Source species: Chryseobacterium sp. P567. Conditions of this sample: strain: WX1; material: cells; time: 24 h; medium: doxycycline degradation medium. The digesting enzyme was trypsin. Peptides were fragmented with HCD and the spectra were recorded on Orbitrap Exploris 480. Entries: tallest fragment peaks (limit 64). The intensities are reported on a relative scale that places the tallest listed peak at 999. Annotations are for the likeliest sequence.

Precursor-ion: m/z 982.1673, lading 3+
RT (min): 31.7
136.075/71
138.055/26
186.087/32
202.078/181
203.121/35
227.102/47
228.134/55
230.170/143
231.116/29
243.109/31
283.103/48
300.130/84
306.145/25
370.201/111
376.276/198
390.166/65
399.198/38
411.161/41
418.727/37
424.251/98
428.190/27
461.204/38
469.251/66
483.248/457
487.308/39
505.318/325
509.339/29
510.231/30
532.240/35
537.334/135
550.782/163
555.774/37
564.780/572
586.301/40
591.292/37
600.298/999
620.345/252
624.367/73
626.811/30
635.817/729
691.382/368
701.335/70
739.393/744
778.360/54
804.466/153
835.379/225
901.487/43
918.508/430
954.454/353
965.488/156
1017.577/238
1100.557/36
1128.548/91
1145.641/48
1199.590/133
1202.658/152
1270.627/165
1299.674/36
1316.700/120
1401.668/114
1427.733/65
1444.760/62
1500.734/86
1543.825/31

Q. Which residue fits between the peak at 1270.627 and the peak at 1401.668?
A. With a residue mass of 131.040, methionine (M) matches the gap of 131.041.

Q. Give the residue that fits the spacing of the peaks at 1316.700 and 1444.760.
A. Taking the difference yields 128.060, in agreement with glutamine (Q), residue mass 128.059.

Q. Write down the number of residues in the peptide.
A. Number of residues: 23.

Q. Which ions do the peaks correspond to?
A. 376.276 (y1) | 505.318 (y2) | 620.345 (y3) | 691.382 (y4) | 804.466 (y5) | 918.508 (y6) | 1017.577 (y7) | 1145.641 (y8) | 1202.658 (y9) | 1316.700 (y10) | 1444.760 (y11) | 1543.825 (y12) | 424.251 (b2) | 537.334 (b3) | 624.367 (b4) | 739.393 (b5) | 370.201 (b5^2) | 418.727 (b6^2) | 965.488 (b7) | 483.248 (b7^2) | 1128.548 (b8) | 564.780 (b8^2) | 1199.590 (b9) | 600.298 (b9^2) | 1270.627 (b10) | 635.817 (b10^2) | 1401.668 (b11) | 701.335 (b11^2) | 1500.734 (b12) | 487.308 (y2-H2O) | 901.487 (y6-NH3) | 1299.674 (y10-NH3) | 1427.733 (y11-NH3) | 555.774 (b8-H2O^2) | 591.292 (b9-H2O^2) | 626.811 (b10-H2O^2) | 509.339 (a3) | 1100.557 (a8) | 186.087 (GQ internal) | 203.121 (MV-CO internal) | 227.102 (PE internal) | 228.134 (VQ internal) | 231.116 (MV internal) | 243.109 (QN internal) | 300.130 (QNG internal) | 306.145 (YAA internal) | 390.166 (PEY internal) | 399.198 (VQNG internal) | 428.190 (QNGQ internal) | 461.204 (PEYA internal) | 532.240 (PEYAA internal) | 136.075 (imm. Y) | 230.170 (cleaved tag)

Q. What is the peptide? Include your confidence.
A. (tmt)-GHISDPEYAAMVQNGQVNLADEK(tmt)
Match confidence: 99%